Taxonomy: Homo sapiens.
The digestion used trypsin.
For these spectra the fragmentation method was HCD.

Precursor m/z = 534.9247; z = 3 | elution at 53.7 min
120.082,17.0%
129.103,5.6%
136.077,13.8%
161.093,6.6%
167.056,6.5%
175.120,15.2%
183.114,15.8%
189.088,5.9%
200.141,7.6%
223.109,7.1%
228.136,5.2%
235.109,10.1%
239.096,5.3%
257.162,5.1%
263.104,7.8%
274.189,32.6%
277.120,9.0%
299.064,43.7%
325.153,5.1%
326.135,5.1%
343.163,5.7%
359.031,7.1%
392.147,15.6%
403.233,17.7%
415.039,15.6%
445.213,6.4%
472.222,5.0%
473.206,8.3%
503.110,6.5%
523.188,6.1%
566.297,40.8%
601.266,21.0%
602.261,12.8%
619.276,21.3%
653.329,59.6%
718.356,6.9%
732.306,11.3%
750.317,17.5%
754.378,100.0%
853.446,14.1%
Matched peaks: y1 +R at 175.12, y2 +V at 274.19, y3 +E at 403.23, y4 +Y at 566.30, y5 +S at 653.33, y6 +T at 754.38, y7 +V at 853.45, b2 +QV at 228.14, b3 +D at 343.16, b5 +FE at 619.28, b6 +M at 750.32, y2-NH3 at 257.16, b3-H2O at 325.15, b3-NH3 at 326.14, b4-H2O at 472.22, b4-NH3 at 473.21, b5-H2O at 601.27, b6-H2O at 732.31, a2 at 200.14, TS-CO internal at 161.09, TS internal at 189.09, DF-CO internal at 235.11, DF internal at 263.10, FE internal at 277.12, DFE internal at 392.15, DFEM internal at 523.19, immonium F at 120.08, immonium Y at 136.08
Leading candidate: QVDFEMVTSYEVR [confident]
Calculated mass: 1601.7396 Da; Precursor error: +7.9 ppm; Explained intensity: 78%; Bond coverage: 10 of 12; Species: Homo sapiens; Observed mass: 1601.752 Da